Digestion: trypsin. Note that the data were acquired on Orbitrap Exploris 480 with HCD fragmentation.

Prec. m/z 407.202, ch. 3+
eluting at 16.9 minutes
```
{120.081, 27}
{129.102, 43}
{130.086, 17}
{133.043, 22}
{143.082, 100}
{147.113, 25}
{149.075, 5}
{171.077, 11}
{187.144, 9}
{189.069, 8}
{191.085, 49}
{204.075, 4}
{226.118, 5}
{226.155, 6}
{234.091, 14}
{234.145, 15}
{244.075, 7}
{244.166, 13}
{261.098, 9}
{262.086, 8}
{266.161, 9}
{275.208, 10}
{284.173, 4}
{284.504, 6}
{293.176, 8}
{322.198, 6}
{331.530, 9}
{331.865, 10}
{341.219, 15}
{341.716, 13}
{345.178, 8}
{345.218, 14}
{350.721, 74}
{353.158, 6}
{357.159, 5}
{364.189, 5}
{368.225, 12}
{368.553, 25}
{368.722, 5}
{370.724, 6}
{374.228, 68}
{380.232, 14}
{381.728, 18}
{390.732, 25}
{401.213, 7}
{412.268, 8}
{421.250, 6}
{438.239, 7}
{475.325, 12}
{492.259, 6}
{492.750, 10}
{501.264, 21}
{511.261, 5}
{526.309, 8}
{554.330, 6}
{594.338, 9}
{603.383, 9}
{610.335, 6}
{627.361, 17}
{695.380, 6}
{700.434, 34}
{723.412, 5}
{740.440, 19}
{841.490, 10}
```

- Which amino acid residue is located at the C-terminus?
  That is lysine (K).

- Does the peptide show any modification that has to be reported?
  The answer is yes: carbamidomethylation on C3.

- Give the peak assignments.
  147.11 = y1 | 275.21 = y2 | 412.27 = y3 | 526.31 = y4 | 627.36 = y5 | 740.44 = y6 | 370.72 = y6(2+) | 841.49 = y7 | 421.25 = y7(2+) | 501.26 = y8(2+) | 129.10 = y1-H2O | 130.09 = y1-NH3 | 610.34 = y5-NH3 | 723.41 = y6-NH3 | 492.26 = y8-H2O(2+) | 492.75 = y8-NH3(2+) | 191.09 = a2 | 353.16 = TNH internal | 133.04 = immonium C(cam)

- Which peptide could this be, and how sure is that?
  SMC[Carbamidomethyl]TLTNHKK (secure)

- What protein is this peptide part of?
  Pleiotropic regulator 1 (LOC113505819, A0A7E5WWC6), residues 304 to 313.